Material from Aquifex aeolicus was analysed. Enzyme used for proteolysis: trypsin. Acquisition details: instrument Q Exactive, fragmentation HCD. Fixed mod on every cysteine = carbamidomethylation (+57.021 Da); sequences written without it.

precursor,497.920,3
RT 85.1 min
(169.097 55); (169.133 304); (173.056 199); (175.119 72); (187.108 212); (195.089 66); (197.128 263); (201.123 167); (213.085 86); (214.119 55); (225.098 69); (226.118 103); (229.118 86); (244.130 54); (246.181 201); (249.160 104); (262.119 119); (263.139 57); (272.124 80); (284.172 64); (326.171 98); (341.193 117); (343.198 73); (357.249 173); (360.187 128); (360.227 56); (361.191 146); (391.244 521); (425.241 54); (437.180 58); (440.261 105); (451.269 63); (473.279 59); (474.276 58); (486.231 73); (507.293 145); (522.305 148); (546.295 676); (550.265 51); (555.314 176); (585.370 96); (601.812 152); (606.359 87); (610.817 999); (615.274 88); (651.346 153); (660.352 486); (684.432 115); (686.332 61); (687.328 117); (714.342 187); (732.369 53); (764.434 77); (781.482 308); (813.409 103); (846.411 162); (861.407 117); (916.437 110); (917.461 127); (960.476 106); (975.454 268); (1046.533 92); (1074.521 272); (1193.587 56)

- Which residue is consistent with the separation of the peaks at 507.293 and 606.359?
  Delta = 99.066; match: valine (V) (residue mass 99.068).

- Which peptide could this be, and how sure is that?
  GDVEVRDDVFNVK
ID confidence: 99%

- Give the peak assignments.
  y10++ (610.82), y9++ (546.30), y11++ (660.35), y2+ (246.18), b2+ (173.06), y11-H2O++ (651.35), y10-H2O++ (601.81), y4+ (507.29), b11-NH3++ (615.27), y5+ (606.36), b3+ (272.12), y3-NH3+ (343.20), internal VRDD (486.23), y3+ (360.23), a3+ (244.13)